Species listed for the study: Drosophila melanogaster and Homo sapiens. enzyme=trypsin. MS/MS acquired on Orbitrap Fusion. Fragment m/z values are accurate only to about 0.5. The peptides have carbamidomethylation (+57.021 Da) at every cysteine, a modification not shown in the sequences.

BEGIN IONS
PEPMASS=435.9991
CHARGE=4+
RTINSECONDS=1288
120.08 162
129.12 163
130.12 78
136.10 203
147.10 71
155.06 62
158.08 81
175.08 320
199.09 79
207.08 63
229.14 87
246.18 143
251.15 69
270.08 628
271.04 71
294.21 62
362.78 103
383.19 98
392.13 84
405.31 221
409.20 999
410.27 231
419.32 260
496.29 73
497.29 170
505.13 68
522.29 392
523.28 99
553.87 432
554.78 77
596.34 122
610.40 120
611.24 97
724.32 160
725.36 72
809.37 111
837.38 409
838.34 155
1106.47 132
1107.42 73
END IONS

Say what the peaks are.
175.08 y1 +R | 246.18 y2 +A | 409.20 y3 +Y | 522.29 y4 +I | 496.29 b4 | 724.32 b6 +DL | 362.78 b6^2 | 837.38 b7 +I | 419.32 b7^2 | 1106.47 b10 +PGD | 553.87 b10^2 | 610.40 b11^2 +L | 158.08 y1-NH3 | 229.14 y2-NH3 | 392.13 y3-NH3 | 505.13 y4-NH3 | 136.10 immonium Y | 410.27 y3 iso1 | 523.28 y4 iso1 | 725.36 b6 iso1 | 838.34 b7 iso1 | 1107.42 b10 iso1

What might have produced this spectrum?
- KNRPDLIPGDLIYAR, probability 99%

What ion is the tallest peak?
The identity of the m/z 409.20 peak is y3: the last 3 residues (YAR), charge 1+.

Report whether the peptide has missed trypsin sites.
Missed sites: 1, after K1.

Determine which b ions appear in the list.
b4, b6, b7, b10 and b11.

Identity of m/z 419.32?
Identity of m/z 419.32: b7^2 - the first 7 residues (KNRPDLI), charge 2+.